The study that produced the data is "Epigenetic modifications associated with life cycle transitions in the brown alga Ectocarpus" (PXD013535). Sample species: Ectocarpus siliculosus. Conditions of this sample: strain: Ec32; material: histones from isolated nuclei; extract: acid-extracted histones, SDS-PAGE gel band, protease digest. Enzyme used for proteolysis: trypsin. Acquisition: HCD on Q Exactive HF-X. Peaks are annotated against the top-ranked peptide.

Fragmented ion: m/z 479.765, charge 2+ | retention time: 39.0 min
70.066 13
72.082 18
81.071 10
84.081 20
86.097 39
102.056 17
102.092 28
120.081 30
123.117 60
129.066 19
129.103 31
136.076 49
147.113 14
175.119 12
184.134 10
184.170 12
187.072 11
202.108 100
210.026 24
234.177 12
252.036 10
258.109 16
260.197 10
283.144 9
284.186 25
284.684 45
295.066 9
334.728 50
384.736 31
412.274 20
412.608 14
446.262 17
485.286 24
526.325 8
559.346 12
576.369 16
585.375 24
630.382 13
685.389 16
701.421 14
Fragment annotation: 84.081 imm(K-NH3); 86.097 imm(L/I); 102.056 imm(E); 129.066 b(2); 129.103 y(1)-H2O; 147.113 y(1); 258.109 b(3); 260.197 y(2); 446.262 y(4); 559.346 y(5); 630.382 y(6); 701.421 y(7)
Putative peptide: AGEAALGELK
Estimated confidence: confident
Modifications: none; Formula: C41H71N11O15; Monoisotopic mass: 957.5131 Da; Intensity explained: 24%; Bond coverage: 7 of 9; From protein: Uncharacterized protein (Esi_0283_0013, D8LK88); Stretches of unproven order: A1-G2, G7-E8